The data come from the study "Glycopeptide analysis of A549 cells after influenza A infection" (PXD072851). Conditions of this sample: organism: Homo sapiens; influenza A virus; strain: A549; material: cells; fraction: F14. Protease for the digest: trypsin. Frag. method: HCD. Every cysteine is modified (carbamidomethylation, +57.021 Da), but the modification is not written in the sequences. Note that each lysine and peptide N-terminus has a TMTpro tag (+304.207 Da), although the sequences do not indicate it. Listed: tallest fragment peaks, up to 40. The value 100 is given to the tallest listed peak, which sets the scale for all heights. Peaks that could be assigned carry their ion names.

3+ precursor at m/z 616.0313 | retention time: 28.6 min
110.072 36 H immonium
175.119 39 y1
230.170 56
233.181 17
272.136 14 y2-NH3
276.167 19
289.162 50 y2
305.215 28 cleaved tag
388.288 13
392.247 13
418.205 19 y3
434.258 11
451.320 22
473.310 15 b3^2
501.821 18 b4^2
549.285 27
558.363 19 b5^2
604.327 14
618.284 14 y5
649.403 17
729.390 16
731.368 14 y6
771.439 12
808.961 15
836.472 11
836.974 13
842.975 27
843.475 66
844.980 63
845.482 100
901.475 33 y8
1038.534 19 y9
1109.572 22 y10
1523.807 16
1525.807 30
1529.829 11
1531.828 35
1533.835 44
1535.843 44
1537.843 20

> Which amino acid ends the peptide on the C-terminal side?
Arginine, i.e. R.

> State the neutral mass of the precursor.
Using (m/z − 1.00728) × 3, the mass is 1845.072 Da.

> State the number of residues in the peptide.
The peptide has 11 residues.

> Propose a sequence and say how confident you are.
KAHGLLAEENR
Match confidence: near certain